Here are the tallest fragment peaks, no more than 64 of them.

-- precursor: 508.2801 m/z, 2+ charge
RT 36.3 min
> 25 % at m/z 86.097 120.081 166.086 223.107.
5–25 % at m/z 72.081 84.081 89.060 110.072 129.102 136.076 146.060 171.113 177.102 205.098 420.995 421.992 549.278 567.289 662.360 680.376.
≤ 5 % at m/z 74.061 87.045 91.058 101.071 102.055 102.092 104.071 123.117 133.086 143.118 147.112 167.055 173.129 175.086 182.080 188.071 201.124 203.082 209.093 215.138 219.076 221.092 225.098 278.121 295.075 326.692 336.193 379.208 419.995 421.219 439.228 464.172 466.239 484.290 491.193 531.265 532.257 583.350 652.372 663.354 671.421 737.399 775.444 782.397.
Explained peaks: 166.086: y1 +F, 223.107: y2 +G, 336.193: y3 +I, 379.208: b3 +IQH, 466.239: b4 +S, 567.289: b5 +T, 680.376: b6 +I, 205.098: y2-H2O, 549.278: b5-H2O, 662.360: b6-H2O, 663.354: b6-NH3, 775.444: b7-H2O, 652.372: a6, 143.118: int(IG-CO), 171.113: int(IG), 215.138: int(TI), 225.098: int(HS), 439.228: int(HSTI), 74.061: imm T, 86.097: imm L/I, 101.071: imm Q, 110.072: imm H, 120.081: imm F
Candidate: IQHSTIIGF - 0.99
Molecular formula: C47H74N12O13
Monoisotopic mass: 1014.5498 Da
Intensity explained: 65%
From protein: Interleukin-17 receptor B (IL17RB, Q9NRM6)
Species: Homo sapiens
Measured neutral mass: 1014.546 Da

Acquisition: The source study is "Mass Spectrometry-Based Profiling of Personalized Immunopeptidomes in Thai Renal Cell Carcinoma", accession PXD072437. Sample origin: Homo sapiens. The sample: material: kidney tumour tissue; clinical group: renal cell carcinoma; extract: HLA class I immunopeptides (W6/32 immunoprecipitation); fraction: 5. The analysis was done without digesting the sample with a protease. Instrument for these spectra: Q Exactive HF.